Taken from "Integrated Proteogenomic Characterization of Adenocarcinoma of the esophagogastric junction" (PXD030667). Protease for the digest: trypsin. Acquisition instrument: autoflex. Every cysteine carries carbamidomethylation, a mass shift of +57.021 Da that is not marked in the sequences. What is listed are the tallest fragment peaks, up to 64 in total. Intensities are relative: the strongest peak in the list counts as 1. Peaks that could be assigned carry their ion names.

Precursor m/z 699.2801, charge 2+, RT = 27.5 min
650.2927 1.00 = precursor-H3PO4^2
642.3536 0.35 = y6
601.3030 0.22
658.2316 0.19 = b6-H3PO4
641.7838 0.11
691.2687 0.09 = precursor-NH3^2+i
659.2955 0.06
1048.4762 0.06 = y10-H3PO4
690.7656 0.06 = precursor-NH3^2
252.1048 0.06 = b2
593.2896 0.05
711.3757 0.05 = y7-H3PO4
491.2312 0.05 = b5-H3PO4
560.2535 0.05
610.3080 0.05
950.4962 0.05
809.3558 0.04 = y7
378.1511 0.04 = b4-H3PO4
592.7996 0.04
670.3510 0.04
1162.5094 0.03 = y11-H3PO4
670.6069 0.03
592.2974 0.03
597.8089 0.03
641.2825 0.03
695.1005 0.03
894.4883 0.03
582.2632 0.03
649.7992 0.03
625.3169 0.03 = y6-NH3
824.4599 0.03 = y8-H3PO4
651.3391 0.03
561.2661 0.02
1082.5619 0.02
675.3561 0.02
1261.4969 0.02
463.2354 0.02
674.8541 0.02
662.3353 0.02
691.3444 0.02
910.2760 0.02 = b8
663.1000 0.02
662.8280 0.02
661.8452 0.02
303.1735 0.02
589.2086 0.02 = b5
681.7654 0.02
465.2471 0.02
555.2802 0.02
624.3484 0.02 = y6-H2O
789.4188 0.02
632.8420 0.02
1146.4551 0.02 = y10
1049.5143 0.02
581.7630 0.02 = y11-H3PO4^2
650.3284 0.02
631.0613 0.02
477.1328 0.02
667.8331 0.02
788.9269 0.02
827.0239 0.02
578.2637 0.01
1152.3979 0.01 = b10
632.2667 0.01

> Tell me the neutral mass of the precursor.
M = (m/z − 1.00728) × 2 = 1396.546 Da.

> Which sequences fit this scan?
HNGS[Phospho]LS[Phospho]PGLEAR
Certainty: 0.99

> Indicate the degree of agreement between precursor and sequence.
Taking 699.2842 as the calculated m/z, the error equals -5.8 ppm.

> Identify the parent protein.
182 kDa tankyrase-1-binding protein (TNKS1BP1, Q9C0C2), residues 1380 to 1391.

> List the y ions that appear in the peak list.
y6, y7 and y10.

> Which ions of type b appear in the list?
b2, b5, b8 and b10.